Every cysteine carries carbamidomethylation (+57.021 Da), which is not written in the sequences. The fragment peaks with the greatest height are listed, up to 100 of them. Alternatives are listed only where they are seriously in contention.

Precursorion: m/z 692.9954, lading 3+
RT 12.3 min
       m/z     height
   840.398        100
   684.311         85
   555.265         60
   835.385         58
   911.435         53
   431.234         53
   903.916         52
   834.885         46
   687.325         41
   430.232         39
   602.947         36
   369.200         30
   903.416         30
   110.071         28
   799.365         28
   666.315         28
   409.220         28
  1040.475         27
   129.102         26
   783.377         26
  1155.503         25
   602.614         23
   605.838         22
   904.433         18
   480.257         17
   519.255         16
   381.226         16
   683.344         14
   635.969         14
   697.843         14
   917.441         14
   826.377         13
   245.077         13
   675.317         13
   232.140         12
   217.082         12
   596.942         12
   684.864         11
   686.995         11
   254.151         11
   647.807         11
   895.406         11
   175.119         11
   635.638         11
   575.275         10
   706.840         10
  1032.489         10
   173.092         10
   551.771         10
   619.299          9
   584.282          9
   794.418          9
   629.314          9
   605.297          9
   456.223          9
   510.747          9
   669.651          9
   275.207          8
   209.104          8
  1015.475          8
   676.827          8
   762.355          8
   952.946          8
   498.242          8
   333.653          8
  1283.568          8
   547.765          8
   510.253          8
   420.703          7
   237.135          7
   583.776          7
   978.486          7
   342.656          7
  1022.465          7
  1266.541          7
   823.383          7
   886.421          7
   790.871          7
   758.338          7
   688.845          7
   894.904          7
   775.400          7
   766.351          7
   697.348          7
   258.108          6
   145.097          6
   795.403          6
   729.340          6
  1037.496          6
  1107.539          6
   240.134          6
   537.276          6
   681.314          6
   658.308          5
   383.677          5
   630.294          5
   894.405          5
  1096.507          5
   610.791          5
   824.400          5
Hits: {"ATVHAGEKQDEAGVEGEHGR": "99%"}
Mods: none | Formula: C84H133N29O33 | Precursor mass error: +1.1 ppm | Matched intensity: 73% | Cleavages seen: 18 of 19 | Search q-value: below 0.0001 | Species: Toxoplasma gondii | Precursor neutral mass: 2075.964 Da | Order not shown by the fragments: A1-T2
Assignments:
| m/z | ion |
|---|---|
| 840.398 | y8 |
| 684.311 | y6 |
| 555.265 | y5 |
| 835.385 | y16++ iso1 |
| 911.435 | y9 |
| 903.916 | y17++ iso1 |
| 834.885 | y16++ |
| 687.325 | prec-NH3+++ |
| 602.947 | y17+++ iso1 |
| 369.200 | y3 |
| 903.416 | y17++ |
| 110.071 | immonium H |
| 799.365 | y15++ |
| 666.315 | b7 |
| 409.220 | b4 |
| 1040.475 | y10 |
| 783.377 | y7 |
| 1155.503 | y11 |
| 602.614 | y17+++ |
| 480.257 | b5 |
| 519.255 | b10++ |
| 381.226 | a4 |
| 635.969 | y18+++ iso1 |
| 826.377 | y16-NH3++ |
| 245.077 | DE internal |
| 232.140 | y2 |
| 217.082 | DE-CO internal |
| 686.995 | prec-H2O+++ |
| 254.151 | b3-H2O |
| 647.807 | b13++ |
| 895.406 | y17-NH3++ iso1 |
| 175.119 | y1 |
| 635.638 | y18+++ |
| 173.092 | b2 |
| 619.299 | b12++ |
| 584.282 | b11++ iso1 |
| 794.418 | b8 |
| 456.223 | y9++ |
| 510.747 | b10-NH3++ |
| 209.104 | HA internal |
| 952.946 | y18++ |
| 498.242 | y4 |
| 333.653 | y6-H2O++ |
| 1283.568 | y12 |
| 510.253 | b10-H2O++ |
| 420.703 | y8++ |
| 237.135 | VH internal |
| 583.776 | b11++ |
| 342.656 | y6++ |
| 1022.465 | y10-H2O |
| 1266.541 | y12-NH3 |
| 894.904 | y17-NH3++ |
| 766.351 | y7-NH3 |
| 697.348 | b14++ |
| 258.108 | AGE internal |
| 145.097 | a2 |
| 1037.496 | b10 |
| 537.276 | b6 |
| 383.677 | y7-NH3++ |
| 894.405 | y9-NH3 |

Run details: Organism: Toxoplasma gondii ME49. Experimental condition: strain: ME49; extract: in-gel tryptic digest. The proteins were cleaved with trypsin. Analysis was carried out on Orbitrap Eclipse.